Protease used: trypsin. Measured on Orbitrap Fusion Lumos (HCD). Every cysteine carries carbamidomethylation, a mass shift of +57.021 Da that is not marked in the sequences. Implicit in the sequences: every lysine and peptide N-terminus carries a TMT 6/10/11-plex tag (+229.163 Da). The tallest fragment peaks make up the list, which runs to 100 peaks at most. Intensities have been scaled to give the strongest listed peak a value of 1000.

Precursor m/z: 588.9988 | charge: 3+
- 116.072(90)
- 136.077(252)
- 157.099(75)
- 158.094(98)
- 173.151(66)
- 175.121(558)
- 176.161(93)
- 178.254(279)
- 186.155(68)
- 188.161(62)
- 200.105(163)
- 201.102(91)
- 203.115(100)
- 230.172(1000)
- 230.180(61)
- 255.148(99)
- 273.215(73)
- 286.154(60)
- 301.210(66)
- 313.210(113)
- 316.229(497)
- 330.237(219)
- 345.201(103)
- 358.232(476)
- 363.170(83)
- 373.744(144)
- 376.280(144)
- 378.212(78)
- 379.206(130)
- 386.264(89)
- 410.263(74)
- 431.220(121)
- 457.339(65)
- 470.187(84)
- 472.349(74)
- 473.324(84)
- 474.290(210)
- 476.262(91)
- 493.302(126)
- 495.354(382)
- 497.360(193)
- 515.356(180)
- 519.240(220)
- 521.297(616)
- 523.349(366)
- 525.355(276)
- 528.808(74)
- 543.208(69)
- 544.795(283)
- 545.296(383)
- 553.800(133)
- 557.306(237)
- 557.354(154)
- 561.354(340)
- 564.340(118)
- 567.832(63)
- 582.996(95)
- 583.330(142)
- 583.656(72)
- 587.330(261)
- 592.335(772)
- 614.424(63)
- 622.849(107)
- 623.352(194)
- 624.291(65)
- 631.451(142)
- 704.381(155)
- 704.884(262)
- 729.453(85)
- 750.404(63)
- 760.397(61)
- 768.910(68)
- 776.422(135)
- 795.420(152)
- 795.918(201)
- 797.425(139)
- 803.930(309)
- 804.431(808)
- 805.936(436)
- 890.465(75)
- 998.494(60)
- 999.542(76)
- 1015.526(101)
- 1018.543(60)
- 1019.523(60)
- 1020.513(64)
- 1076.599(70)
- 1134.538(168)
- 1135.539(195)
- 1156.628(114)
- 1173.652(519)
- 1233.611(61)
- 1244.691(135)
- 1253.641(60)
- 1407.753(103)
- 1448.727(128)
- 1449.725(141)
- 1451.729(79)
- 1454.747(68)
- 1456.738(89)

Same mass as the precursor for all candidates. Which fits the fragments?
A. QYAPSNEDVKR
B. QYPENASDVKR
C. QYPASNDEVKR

(A)

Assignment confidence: high
Labelled peaks: 136.08 [Y immonium], 158.09 [y1-NH3], 175.12 [y1], 230.17 [cleaved tag], 316.23 [y3²⁺], 330.24 [a1], 358.23 [b1], 373.74 [y4²⁺], 493.30 [a2], 515.36 [y2-NH3], 521.30 [b2], 543.21 [internal PSNED], 564.34 [a3], 583.00 [p-H2O³⁺], 583.33 [p-H2O³⁺ 13C], 587.33 [y8²⁺], 592.34 [b3], 614.42 [y3-NH3], 622.85 [y9²⁺], 631.45 [y3], 704.38 [y10²⁺], 704.88 [y10²⁺ 13C], 729.45 [y4-NH3], 776.42 [b5], 890.47 [b6], 1076.60 [y7], 1134.54 [b8], 1135.54 [b8 13C], 1156.63 [y8-NH3], 1173.65 [y8], 1233.61 [b9], 1244.69 [y9], 1407.75 [y10]